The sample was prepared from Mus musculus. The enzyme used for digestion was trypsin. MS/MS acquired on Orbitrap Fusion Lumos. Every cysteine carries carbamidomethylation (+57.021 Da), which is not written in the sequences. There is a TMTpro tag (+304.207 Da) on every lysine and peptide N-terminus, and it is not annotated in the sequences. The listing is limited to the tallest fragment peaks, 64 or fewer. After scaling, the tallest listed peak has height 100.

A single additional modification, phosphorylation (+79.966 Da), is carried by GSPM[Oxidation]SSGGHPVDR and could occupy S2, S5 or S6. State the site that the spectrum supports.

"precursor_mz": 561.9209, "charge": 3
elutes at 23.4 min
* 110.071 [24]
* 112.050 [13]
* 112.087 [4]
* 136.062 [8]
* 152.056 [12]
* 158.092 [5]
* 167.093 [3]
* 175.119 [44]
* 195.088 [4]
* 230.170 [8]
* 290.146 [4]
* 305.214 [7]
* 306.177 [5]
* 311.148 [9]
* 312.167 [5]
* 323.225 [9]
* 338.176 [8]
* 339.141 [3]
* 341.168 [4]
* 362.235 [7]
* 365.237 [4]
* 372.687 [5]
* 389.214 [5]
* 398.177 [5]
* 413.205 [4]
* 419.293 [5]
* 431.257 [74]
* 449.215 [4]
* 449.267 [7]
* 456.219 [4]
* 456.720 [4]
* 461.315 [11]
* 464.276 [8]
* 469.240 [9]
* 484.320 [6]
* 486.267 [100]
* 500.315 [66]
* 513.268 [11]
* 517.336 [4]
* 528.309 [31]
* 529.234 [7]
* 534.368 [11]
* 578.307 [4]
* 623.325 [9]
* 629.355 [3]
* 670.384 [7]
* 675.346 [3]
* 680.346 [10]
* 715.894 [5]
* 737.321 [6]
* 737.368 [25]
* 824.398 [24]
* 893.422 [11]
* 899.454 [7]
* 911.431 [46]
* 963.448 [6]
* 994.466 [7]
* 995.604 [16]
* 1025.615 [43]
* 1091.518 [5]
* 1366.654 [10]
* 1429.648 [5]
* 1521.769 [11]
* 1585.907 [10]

So it is S2: GS[Phospho]PM[Oxidation]SSGGHPVDR. Modification at S2 explains y9(2+) at 456.219, b2 at 529.234 and y9 at 911.431; modification at S5 does not. Fits S2, not S6: b2 at 529.234, y8 at 824.398 and y9 at 911.431.

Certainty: 99%
Annotated peaks:
175.119 → y1
290.146 → y2
389.214 → y3
486.267 → y4
623.325 → y5
312.167 → y5(2+)
680.346 → y6
737.368 → y7
824.398 → y8
911.431 → y9
456.219 → y9(2+)
362.235 → b1
529.234 → b2
158.092 → y1-17
469.240 → y4-17
893.422 → y9-18
994.466 → y10-64
1091.518 → y11-64
431.257 → b2-98
528.309 → b3-98
675.346 → b4-98
963.448 → b8-98
167.093 → internal GH-28
195.088 → internal GH
339.141 → internal SGGH
449.215 → internal HPVD
110.071 → imm H
112.087 → imm R-17
305.214 → intact tag
456.720 → y9(2+) 13C